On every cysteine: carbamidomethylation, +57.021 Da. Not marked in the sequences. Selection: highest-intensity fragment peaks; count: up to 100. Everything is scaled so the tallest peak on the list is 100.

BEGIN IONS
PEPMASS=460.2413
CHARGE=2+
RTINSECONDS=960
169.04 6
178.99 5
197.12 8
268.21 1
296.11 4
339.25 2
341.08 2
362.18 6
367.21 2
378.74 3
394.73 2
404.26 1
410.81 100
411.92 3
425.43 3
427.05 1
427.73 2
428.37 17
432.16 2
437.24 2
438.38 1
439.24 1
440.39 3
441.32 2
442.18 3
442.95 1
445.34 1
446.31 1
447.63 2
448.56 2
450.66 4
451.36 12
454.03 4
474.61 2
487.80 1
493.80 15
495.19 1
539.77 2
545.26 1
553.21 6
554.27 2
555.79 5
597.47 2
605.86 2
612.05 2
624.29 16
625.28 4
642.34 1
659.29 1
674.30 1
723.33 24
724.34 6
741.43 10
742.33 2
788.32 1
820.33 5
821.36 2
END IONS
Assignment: VPVAKM(ox)VC 99%
Modified residues: oxidation on M6
Chemical formula: C39H70N10O11S2
Monoisotopic mass: 918.4667 Da
Error: +1.5 ppm
Explained intensity: 62%
Observed mass: 918.468 Da
Ions assigned: 169.04: a2, 178.99: y1, 197.12: b2, 296.11: b3, 410.81: y7^2+, 451.36: prec-H2O^2+, 553.21: y4, 554.27: y4 iso1, 624.29: y5, 723.33: y6, 741.43: b7, 742.33: b7 iso1, 820.33: y7, 821.36: y7 iso1

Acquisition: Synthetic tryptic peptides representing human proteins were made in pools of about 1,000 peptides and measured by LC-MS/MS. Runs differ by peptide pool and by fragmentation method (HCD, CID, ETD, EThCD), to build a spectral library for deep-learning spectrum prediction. Experimental condition: run type: standard; material: synthetic tryptic peptide pool. Instrument: Orbitrap Fusion ETD; fragmentation: CID. The fragment scans are low resolution (about ±0.5 m/z). The sample consists of synthetic peptides.